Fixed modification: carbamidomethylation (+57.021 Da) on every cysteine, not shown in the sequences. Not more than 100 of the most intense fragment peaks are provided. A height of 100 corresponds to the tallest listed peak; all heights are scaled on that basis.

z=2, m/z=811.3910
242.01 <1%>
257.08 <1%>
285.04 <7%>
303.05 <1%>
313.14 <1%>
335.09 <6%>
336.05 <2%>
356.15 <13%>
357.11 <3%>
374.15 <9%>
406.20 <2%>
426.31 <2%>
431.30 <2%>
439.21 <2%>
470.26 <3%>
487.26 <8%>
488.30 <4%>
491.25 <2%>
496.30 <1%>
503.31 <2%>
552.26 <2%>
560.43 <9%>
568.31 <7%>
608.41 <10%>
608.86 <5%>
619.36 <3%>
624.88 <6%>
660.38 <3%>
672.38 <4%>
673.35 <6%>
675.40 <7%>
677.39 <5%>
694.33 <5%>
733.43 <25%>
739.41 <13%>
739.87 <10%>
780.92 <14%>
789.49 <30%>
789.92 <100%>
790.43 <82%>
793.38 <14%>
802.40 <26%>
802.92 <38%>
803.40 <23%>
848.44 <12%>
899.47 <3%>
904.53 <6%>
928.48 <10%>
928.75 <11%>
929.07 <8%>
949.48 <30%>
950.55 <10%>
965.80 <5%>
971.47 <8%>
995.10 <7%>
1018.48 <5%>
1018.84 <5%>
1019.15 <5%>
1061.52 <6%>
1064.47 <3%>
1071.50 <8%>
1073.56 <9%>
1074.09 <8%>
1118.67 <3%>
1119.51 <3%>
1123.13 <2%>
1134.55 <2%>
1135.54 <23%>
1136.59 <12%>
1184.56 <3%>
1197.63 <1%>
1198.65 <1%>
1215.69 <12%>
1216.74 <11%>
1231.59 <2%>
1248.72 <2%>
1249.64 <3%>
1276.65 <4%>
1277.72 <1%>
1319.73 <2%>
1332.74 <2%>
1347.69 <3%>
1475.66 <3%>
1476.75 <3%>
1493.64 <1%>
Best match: (carb)-TGTALWTDNMGRGAK (probable)
Modified residues: carbamylation on the N-terminus
Elemental formula: C67H108N22O23S
Share of listed intensity explained: 30%
Protein: TetH (tetH, A4ZV25)
Residues: 375-389
Species: Acidithiobacillus caldus
Identified fragments:
431.30,y4
488.30,y5
619.36,y6
733.43,y7
848.44,y8
949.48,y9
1135.54,y10
568.31,y10(2+)
1248.72,y11
624.88,y11(2+)
660.38,y12(2+)
739.41,y14(2+)
374.15,b4
487.26,b5
673.35,b6
1134.55,b10
1347.69,b12
1475.66,b14
285.04,b3-H2O
356.15,b4-H2O
802.40,precursor-H2O(2+)
357.11,b4-H2O iso1
950.55,y9 iso1
1136.59,y10 iso1
1476.75,b14 iso1

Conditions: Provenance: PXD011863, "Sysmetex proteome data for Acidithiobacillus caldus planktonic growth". Organism(s): Acidithiobacillus caldus. Recorded for this sample: material: planktonic cells. The protease here was trypsin. MS/MS acquired on LTQ Orbitrap Elite. Fragment masses are of low resolution, good to about 0.5 m/z.